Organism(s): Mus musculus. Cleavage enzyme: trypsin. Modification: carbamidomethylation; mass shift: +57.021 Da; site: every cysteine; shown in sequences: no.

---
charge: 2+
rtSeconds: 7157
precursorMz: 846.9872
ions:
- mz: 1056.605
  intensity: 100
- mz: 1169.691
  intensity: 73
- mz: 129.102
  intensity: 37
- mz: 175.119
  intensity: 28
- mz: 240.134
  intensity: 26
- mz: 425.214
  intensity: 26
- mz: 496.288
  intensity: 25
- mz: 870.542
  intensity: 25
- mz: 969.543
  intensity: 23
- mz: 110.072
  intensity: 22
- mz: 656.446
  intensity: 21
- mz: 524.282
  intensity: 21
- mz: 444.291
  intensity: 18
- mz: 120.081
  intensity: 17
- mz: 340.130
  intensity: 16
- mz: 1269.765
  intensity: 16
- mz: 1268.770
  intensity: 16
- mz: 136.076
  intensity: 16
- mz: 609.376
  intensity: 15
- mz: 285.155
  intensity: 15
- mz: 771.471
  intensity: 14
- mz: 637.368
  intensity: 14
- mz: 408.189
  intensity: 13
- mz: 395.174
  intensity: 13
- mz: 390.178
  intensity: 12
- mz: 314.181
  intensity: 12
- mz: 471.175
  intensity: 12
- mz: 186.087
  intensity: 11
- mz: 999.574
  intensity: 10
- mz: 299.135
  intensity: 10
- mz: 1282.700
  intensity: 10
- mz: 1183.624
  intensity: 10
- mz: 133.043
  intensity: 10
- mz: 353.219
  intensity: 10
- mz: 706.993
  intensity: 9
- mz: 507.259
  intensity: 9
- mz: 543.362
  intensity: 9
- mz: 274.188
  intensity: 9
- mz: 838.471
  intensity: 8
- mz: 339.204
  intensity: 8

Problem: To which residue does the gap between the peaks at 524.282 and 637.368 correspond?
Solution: Spacing 113.086 -> leucine or isoleucine (L/I), residue mass 113.084.

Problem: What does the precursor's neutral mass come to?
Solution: Applying (m/z − 1.00728) × 2 yields 1691.960 Da.

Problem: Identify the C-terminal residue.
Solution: Residue: arginine (R).

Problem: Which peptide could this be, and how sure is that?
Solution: [Gln->pyro-Glu]-QKGQVLGEVDLVGIVR 99%

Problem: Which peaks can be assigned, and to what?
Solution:
  175.119 y1
  186.087 int(GQ)
  240.134 b2
  274.188 y2
  285.155 int(GQV)
  314.181 int(KGQ)
  408.189 b4-17
  425.214 b4
  444.291 y4
  496.288 a5
  507.259 b5-17
  524.282 b5
  543.362 y5
  609.376 a6
  637.368 b6
  656.446 y6
  771.471 y7
  838.471 prec-17^2
  870.542 y8
  1056.605 y10
  1169.691 y11
  1268.770 y12
  1269.765 y12 13C

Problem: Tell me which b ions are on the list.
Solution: b2, b4, b5 and b6.

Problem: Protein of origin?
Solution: Surfeit locus protein 1 (Surf1, P09925), residues 199 to 214.

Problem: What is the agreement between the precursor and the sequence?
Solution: Theoretical m/z = 846.9858, thus error = +1.7 ppm.